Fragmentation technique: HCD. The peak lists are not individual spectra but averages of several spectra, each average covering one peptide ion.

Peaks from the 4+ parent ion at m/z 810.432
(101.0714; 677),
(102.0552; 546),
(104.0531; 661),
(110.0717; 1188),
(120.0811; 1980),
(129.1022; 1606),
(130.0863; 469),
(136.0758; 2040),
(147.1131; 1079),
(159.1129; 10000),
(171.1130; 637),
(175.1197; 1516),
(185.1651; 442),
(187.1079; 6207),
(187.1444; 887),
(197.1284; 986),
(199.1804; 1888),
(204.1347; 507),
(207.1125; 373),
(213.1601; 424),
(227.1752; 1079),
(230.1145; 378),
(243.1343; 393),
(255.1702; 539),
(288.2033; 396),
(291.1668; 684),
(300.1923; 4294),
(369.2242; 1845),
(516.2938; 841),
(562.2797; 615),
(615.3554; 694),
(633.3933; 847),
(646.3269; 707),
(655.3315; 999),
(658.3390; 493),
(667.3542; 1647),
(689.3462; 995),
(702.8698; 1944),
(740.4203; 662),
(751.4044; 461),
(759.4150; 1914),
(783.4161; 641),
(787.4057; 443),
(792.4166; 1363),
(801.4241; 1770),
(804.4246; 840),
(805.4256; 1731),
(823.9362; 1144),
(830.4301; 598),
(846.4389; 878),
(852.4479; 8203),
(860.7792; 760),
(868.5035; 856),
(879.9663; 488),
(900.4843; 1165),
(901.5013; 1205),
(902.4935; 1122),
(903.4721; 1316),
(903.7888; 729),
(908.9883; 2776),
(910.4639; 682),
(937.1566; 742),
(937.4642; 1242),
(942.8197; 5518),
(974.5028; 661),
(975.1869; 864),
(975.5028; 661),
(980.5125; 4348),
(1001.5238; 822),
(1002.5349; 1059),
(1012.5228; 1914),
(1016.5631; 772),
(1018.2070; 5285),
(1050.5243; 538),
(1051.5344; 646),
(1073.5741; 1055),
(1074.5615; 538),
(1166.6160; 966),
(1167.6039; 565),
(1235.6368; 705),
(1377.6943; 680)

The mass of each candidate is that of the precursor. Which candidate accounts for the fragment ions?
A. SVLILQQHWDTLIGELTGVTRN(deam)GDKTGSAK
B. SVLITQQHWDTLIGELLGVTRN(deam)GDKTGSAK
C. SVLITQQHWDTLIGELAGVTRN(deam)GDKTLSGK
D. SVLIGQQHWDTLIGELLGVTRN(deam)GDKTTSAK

Result: C, SVLITQQHWDTLIGELAGVTRN(deam)GDKTLSGK. Matched fragment ions of the b and y series: 9 for A, 16 for B, 19 for C and 7 for D.

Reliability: 0.99
Fragment assignments: 147.1131 y1, 204.1347 y2, 291.1668 y3, 633.3933 y6, 667.3542 y13 2+, 702.8698 y14 2+, 759.4150 y15 2+, 823.9362 y16 2+, 852.4479 y17 2+, 908.9883 y18 2+, 1073.5741 y21 2+, 1166.6160 y22 2+, 942.8197 y26 3+, 980.5125 y27 3+, 1018.2070 y28 3+, 187.1079 b2, 300.1923 b3, 655.3315 b11 2+, 1012.5228 b28 3+, 129.1022 y1-H2O, 130.0863 y1-NH3, 900.4843 y18-NH3 2+, 646.3269 b11-H2O 2+, 159.1129 a2, 171.1130 internal IG, 185.1651 internal VL-CO, 199.1804 internal LI-CO, 213.1601 internal VL, 227.1752 internal LI, 230.1145 internal TQ, 243.1343 internal EL, 101.0714 imm. Q, 102.0552 imm. E, 110.0717 imm. H